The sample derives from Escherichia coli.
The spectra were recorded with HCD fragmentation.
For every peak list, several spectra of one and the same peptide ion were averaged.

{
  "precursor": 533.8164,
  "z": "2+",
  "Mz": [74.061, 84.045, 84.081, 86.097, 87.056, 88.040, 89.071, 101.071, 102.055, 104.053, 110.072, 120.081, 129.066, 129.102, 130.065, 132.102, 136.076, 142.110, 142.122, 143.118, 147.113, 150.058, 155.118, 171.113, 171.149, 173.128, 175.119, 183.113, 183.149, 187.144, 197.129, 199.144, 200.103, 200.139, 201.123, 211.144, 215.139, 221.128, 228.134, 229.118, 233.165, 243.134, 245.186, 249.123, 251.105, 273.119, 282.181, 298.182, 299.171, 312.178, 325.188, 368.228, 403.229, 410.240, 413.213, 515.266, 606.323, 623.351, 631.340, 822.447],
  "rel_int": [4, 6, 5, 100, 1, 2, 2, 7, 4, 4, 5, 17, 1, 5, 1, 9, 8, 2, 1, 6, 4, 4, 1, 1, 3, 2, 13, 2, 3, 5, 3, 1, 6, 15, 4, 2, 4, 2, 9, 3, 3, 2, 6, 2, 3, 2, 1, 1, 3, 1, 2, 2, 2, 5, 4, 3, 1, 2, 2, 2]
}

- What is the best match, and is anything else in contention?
  NIANPIAQIL
ID confidence: 99%

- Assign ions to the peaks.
  y1 (132.10), y2 (245.19), b2 (228.13), b3 (299.17), b4 (413.21), b6 (623.35), b8 (822.45), b6-NH3 (606.32), a1 (87.06), a2 (200.14), internal-PI-CO (183.15), internal-AQ (200.10), internal-PI (211.14), internal-PIA (282.18), internal-NPI (325.19), internal-PIAQ (410.24), immonium Q-NH3 (84.05), immonium L/I (86.10), immonium Q (101.07)

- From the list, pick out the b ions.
  b2, b3, b4, b6 and b8.

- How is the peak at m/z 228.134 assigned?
  m/z 228.134 is labelled b2, which refers to the first 2 residues (NI), charge 1+.

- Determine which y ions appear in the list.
  y1 and y2.